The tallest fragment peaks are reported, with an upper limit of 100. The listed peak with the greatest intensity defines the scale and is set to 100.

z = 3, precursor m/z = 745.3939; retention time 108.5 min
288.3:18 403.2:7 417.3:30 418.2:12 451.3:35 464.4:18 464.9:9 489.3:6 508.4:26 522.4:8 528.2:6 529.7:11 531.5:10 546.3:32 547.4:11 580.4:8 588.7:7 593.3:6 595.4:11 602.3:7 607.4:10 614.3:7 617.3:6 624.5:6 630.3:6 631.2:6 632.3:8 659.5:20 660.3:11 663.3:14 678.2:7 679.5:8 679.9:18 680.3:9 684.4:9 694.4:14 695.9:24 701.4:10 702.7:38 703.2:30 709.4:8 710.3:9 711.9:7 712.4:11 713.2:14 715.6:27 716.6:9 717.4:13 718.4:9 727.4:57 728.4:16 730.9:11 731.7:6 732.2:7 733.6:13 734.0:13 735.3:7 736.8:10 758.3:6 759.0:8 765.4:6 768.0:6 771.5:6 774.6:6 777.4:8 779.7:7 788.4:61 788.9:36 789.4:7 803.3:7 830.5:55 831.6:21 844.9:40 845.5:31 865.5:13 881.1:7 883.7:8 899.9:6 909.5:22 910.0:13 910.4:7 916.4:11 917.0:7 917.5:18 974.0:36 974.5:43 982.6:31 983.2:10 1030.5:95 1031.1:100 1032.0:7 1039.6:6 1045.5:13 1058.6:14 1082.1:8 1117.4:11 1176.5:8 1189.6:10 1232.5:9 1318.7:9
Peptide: [TMTpro]-LLALDPMMEQEIEEIR (99%)
Modified residues: a TMTpro tag on the N-terminus | Formula: C91[13C]7H165N21[15N]2O31S2 | Mass error: -2.7 ppm | Backbone bonds with an ion: 13 of 15 | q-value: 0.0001 | Source protein: Serine/threonine-protein kinase 4 (STK4, Q13043) | Position in protein: 448-463 | Taxon: Homo sapiens | Order not shown by the fragments: L1-L2, P6-M7
Identified fragments:
ion	m/z
y2	288.3
y3	417.3
y4-H2O	528.2
b2	531.5
y4	546.3
y4 13C	547.4
b8(2+)	595.4
b3	602.3
y5	659.5
y5 13C	660.3
y11(2+)	702.7
b4	715.6
b4 13C	716.6
y6-NH3	771.5
y6	788.4
b11(2+)	788.9
b5	830.5
b5 13C	831.6
b12(2+)	844.9
b13(2+)	910.0
y7	916.4
b14(2+)	974.5
b15(2+)	1030.5
y8	1045.5
b7	1058.6
y9	1176.5
b8	1189.6
b9	1318.7

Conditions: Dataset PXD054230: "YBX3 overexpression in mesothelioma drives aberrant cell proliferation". Species: Homo sapiens. Experimental condition: material: cultured cells; mixed conditions: mesothelioma patient-derived cell lines 7T, 8T, 13T and healthy primary control cells. Digestion: trypsin. Spectra from Orbitrap Fusion Lumos, fragmentation method CID. Fragment m/z values are accurate only to about 0.5.